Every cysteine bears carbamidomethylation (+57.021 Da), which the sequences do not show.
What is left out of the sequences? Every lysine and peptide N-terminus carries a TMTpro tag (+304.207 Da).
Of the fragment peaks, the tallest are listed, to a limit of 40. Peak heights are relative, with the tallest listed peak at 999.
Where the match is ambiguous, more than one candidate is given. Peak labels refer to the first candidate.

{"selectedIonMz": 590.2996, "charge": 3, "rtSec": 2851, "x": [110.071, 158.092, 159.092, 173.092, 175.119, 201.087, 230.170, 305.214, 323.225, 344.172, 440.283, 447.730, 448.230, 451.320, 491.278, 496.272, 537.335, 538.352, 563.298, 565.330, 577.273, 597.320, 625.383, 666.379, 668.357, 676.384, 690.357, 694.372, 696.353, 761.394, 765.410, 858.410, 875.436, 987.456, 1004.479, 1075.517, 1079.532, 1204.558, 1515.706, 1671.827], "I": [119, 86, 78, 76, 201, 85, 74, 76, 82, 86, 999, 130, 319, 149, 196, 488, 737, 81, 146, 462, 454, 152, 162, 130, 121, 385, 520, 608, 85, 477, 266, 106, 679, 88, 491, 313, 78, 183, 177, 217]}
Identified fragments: y1 175.119, y3 448.230, y4 577.273, y5 690.357, y6 761.394, y7 875.436, y8 1004.479, y9 1075.517, y10 1204.558, b2 565.330, b3 694.372, b4 765.410, b7 1079.532, y1-NH3 158.092, y2-NH3 344.172, y7-NH3 858.410, y8-NH3 987.456, a2 537.335, a3 666.379, internal EA-CO 173.092, internal EA 201.087, Imm-W 159.092, cleaved tag 305.214
Candidates, best first:
* PYEAENAIESWR (very strong)
Mods: only the fixed ones
Chemical formula: C73[13C]7H118N18[15N]2O25
Bond coverage: 9 of 11
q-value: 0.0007
From protein: F-actin-capping protein subunit alpha-2 (Capza2, Q3T1K5)

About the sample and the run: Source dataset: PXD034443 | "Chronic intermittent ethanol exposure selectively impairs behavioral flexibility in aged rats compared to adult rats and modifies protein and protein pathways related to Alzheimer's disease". Taxonomy: Rattus norvegicus. Enzymatic digestion was performed using trypsin. Instrument for these spectra: Q Exactive HF.